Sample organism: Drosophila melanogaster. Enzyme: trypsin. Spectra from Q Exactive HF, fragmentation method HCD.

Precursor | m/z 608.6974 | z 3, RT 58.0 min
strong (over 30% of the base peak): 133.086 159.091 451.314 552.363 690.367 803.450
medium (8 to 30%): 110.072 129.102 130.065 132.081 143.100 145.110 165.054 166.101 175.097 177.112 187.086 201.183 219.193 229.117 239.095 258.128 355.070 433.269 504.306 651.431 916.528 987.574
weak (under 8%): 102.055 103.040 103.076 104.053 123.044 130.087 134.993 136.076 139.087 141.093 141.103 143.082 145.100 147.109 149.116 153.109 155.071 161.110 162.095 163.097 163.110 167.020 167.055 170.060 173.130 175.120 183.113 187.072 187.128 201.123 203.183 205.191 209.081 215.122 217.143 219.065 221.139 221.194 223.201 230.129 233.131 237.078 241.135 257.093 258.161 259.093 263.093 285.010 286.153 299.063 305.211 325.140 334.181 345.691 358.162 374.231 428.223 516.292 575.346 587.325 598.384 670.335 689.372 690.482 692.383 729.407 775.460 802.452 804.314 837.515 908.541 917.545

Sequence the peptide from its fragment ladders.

The precursor at m/z 608.6974, charge 3+, has a neutral mass of 1823.070 Da.

The y series is read from the C-terminus and starts from water plus a proton (19.018):
y1 451.314: +432.296 = K(+304.21)
y2 552.363: +101.049 = T
y3 651.431: +99.068 = V
y4 837.515: +186.084 = W
y5 908.541: +71.026 = A
Delta mass, final y ion to intact peptide (MH+): 915.54 = a gap that this step does not resolve

b ions in order from the N-terminus, measured from a proton (1.007):
b1 433.269: +432.262 = Q with the terminal +304.21
b2 504.306: +71.037 = A
b3 575.346: +71.040 = A
b4 690.367: +115.021 = D
b5 803.450: +113.083 = L/I
b6 916.528: +113.078 = L/I
b7 987.574: +71.046 = A

Peptide: (+304.21)-QAADIIAWVTK(+304.21) | calculated mass: 1823.077 Da. Caveat: nothing in these steps tells L from I.

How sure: very high
Peak labels: 143.082 -> internal AA, 159.091 -> immonium W, 183.113 -> internal VT-H2O, 201.123 -> internal VT, 229.117 -> internal DI, 286.153 -> internal WV, 305.211 -> tag ion, 433.269 -> b1, 451.314 -> y1, 504.306 -> b2, 552.363 -> y2, 575.346 -> b3, 651.431 -> y3, 690.367 -> b4, 775.460 -> a5, 803.450 -> b5, 837.515 -> y4, 908.541 -> y5, 916.528 -> b6, 987.574 -> b7